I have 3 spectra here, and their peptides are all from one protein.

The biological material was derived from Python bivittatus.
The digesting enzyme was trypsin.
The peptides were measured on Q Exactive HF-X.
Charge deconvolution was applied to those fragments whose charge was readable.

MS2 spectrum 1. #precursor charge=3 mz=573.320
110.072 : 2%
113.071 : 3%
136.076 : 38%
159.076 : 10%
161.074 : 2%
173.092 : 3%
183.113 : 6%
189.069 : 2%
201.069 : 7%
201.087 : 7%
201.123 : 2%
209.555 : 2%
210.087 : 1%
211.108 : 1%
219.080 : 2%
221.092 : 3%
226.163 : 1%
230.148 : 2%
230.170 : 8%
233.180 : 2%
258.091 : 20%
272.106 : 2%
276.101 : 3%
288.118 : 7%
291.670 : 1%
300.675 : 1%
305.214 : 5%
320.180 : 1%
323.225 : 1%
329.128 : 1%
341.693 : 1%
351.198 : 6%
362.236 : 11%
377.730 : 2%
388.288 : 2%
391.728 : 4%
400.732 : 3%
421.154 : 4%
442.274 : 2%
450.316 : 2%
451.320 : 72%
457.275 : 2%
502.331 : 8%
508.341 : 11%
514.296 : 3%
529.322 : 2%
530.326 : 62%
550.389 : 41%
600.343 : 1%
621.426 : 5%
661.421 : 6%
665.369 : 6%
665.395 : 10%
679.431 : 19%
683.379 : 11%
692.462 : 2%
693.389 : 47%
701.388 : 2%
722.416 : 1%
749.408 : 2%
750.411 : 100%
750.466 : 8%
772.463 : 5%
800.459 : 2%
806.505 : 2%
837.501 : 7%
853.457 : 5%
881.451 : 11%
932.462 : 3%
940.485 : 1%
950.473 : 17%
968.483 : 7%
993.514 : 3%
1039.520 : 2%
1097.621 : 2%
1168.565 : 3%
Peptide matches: {"(tmtpro)-GPAYGMSAEVK(tmtpro)": "firm, 99%"}
Matched peaks: y1 451.32, y1^2 226.16, y2 550.39, y3 679.43, y4 750.47, y5 837.50, b1 362.24, b3 530.33, b4 693.39, b5 750.41, b6 881.45, b7 968.48, b8 1039.52, b9 1168.57, y3-H2O 661.42, b7-H2O 950.47, a3 502.33, a4 665.40, a5 722.42, a6 853.46, a7 940.49, int(SA) 159.08, int(GM-CO) 161.07, int(AE-CO) 173.09, int(GM) 189.07, int(MS-H2O) 201.07, int(AE) 201.09, int(MS) 219.08, int(YG) 221.09, int(GMS-H2O) 258.09, int(GMS) 276.10, int(SAE) 288.12, Imm-Y 136.08, whole tag 305.21

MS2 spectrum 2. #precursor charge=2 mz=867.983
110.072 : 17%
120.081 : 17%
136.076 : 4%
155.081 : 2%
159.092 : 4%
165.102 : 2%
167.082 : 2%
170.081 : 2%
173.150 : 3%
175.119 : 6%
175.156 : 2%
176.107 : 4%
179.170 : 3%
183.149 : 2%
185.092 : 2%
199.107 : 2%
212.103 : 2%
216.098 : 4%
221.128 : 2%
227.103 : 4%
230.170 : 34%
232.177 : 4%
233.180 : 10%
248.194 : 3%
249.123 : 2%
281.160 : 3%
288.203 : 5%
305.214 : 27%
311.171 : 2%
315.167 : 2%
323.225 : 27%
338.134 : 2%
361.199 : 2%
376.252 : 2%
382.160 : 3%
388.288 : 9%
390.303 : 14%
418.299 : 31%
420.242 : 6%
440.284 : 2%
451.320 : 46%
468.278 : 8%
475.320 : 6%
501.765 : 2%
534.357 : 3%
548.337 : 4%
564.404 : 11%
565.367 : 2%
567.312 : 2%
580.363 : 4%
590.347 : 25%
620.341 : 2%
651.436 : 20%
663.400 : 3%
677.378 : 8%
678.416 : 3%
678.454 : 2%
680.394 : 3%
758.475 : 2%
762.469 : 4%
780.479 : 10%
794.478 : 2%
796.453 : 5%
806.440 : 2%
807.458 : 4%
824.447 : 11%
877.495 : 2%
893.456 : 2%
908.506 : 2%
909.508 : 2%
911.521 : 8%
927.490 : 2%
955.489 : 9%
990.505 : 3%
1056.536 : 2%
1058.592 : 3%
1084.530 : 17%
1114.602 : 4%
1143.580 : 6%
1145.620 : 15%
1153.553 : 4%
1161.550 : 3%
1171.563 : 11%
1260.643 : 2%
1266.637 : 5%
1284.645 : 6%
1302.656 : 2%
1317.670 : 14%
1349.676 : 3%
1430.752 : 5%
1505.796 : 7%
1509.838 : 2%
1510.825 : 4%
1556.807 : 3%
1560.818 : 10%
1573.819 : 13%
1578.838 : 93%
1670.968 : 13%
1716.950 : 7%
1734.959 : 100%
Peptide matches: {"(tmtpro)-IGDSFMESLK(tmtpro)": "firm, 99%"}
Matched peaks: y1 451.32, y2 564.40, y3 651.44, y4 780.48, y5 911.52, y6 1058.59, y7 1145.62, y8 1260.64, y9 1317.67, b1 418.30, b2 475.32, b3 590.35, b4 677.38, b5 824.45, b6 955.49, b7 1084.53, b8 1171.56, b9 1284.65, y4-H2O 762.47, b5-H2O 806.44, b8-H2O 1153.55, b9-H2O 1266.64, a1 390.30, a5 796.45, a6 927.49, a7 1056.54, parent 1734.96, Imm-F 120.08, whole tag 305.21

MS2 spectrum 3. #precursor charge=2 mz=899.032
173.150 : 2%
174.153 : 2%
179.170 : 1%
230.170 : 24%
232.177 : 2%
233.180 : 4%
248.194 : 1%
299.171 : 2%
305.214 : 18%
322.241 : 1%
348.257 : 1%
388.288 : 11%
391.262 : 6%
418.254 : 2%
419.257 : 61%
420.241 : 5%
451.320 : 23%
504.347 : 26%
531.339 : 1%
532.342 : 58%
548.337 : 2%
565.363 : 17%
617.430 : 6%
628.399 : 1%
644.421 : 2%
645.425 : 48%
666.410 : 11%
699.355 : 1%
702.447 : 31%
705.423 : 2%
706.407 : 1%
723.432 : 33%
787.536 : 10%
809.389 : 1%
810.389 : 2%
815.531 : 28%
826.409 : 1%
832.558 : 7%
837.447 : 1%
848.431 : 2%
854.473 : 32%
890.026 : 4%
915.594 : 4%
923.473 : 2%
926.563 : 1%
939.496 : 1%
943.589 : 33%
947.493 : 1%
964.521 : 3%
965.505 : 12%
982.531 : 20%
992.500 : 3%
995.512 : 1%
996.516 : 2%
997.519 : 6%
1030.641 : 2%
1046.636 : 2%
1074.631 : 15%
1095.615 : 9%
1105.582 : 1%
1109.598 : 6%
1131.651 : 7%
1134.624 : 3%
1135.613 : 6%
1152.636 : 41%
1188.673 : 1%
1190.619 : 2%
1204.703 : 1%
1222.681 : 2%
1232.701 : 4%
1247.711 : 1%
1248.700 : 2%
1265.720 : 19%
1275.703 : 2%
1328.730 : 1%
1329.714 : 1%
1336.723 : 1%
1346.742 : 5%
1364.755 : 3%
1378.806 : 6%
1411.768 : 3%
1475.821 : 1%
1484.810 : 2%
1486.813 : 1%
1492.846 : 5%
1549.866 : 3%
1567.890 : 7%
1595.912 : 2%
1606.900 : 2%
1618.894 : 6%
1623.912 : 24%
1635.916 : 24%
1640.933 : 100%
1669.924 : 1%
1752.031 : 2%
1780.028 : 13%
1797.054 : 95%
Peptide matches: {"(tmtpro)-NIIGLQMGTNK(tmtpro)": "firm, 99%"}
Matched peaks: y1 451.32, y2 565.36, y3 666.41, y4 723.43, y5 854.47, y6 982.53, y7 1095.62, y8 1152.64, y9 1265.72, y10 1378.81, b1 419.26, b2 532.34, b3 645.43, b4 702.45, b5 815.53, b6 943.59, b7 1074.63, b8 1131.65, b9 1232.70, b10 1346.74, y2-NH3 548.34, y4-H2O 705.42, y4-NH3 706.41, y5-NH3 837.45, y6-H2O 964.52, y6-NH3 965.51, y8-H2O 1134.62, y8-NH3 1135.61, y9-H2O 1247.71, y9-NH3 1248.70, b3-NH3 628.40, b6-NH3 926.56, b10-H2O 1328.73, b10-NH3 1329.71, a1 391.26, a2 504.35, a3 617.43, a5 787.54, a6 915.59, a7 1046.64, a9 1204.70, parent-H2O^2 890.03, parent 1797.05, int(GLQ) 299.17, whole tag 305.21

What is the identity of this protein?
Calponin (CNN1, A0A9F2NI02).

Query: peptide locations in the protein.
GPAYGMSAEVK (9-19), IGDSFMESLK (46-55), NIIGLQMGTNK (162-172).

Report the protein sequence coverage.
32 of the 299 residues, or 11%.